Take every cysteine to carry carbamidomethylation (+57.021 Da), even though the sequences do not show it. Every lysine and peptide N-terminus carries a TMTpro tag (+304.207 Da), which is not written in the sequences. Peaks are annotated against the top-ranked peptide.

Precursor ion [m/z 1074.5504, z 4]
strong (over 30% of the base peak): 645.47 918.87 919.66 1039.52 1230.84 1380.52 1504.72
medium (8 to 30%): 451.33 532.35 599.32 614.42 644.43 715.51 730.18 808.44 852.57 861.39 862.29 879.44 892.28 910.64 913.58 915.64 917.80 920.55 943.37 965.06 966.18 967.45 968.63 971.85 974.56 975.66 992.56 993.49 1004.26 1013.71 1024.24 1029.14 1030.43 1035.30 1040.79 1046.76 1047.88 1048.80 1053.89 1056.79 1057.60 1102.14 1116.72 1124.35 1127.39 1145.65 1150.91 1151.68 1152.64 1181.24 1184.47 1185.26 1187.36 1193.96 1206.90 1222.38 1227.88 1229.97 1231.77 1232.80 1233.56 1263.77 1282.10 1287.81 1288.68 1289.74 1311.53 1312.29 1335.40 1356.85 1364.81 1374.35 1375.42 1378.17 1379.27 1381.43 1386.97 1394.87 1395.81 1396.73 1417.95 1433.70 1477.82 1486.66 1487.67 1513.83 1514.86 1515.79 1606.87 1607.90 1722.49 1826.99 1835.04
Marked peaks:
y_1 +K	451.33
y_2 +Y	614.42
y_3 +T	715.51
y_4 +H	852.57
y_5 +D	967.45
y_19 2+	1287.81
b_4	808.44
b_5 +A	879.44
b_6 +I	992.56
b_9 2+ +SPL	645.47
b_11 2+ +KN(+0.98)	918.87
b_18 2+	1335.40
b_25 2+	1722.49
b_6-H2O	974.56
b_5-H2O or b_10 2+	861.39
y_5 M+1	968.63
b_6 M+1	993.49
Sequence: ENMEAISPLKN(+0.98)GMVEDWDSFQAILDHTYK - fairly high
Modified residues: deamidation on N11
Molecular formula: C173[13C]21H299N39[15N]6O59S2
Monoisotopic mass: 4294.1748 Da
Mass error: -0.5 ppm
Share of listed intensity explained: 22%
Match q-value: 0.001
Protein: Actin-like protein 6A (ACTL6A, O96019)
Residues: 80-108
Taxon: Homo sapiens
Measured neutral mass: 4294.172 Da
Order not fixed by the main ion series: E1-E4, S7-L9, G12-D18, S19-L24

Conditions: Origin (species): Homo sapiens. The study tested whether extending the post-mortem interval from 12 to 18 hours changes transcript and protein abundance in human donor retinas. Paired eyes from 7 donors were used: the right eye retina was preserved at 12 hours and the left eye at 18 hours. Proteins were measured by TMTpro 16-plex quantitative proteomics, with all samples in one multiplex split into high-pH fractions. Recorded for this sample: material: retina (macular punch inferior to fovea); mixed in multiplex: post-mortem interval 12 h and 18 h, 7 donors; fraction: high pH fraction 29% acetonitrile. Protein cleavage by trypsin. The measurements used Orbitrap Eclipse as the mass spectrometer and CID for fragmentation. Fragment masses are of low resolution, good to about 0.5 m/z.